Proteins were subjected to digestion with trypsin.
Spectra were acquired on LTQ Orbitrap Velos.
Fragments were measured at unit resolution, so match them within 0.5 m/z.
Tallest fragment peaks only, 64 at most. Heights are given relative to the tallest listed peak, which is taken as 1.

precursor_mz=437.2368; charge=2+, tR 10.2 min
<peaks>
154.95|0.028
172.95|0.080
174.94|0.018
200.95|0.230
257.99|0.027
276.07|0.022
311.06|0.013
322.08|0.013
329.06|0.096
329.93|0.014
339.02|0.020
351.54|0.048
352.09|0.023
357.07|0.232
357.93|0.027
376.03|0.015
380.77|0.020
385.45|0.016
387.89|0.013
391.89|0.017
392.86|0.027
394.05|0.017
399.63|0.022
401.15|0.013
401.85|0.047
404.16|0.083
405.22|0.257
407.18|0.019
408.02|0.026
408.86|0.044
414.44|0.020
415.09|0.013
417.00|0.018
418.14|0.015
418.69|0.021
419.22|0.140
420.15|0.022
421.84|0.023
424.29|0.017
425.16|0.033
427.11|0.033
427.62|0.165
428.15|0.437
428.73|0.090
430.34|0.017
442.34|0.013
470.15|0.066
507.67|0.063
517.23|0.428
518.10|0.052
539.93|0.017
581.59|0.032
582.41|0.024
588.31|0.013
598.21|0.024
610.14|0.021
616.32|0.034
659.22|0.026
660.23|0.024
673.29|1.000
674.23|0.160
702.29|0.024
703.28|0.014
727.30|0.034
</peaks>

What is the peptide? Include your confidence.
AEGVIQEK [0.99]

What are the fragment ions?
{"a2": 172.95, "b2": 200.95, "b3": 257.99, "y2": 276.07, "a4": 329.06, "b4": 357.07, "b4 13C": 357.93, "y3": 404.16, "prec-H2O(2+)": 428.15, "b5": 470.15, "y4": 517.23, "y4 13C": 518.10, "b6": 598.21, "y5": 616.32, "y6": 673.29, "y6 13C": 674.23, "b7": 727.30}

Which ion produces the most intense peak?
The peak at m/z 673.29 comes from y6, that is, the last 6 residues (GVIQEK), charge 1+.

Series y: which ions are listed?
y2, y3, y4, y5 and y6.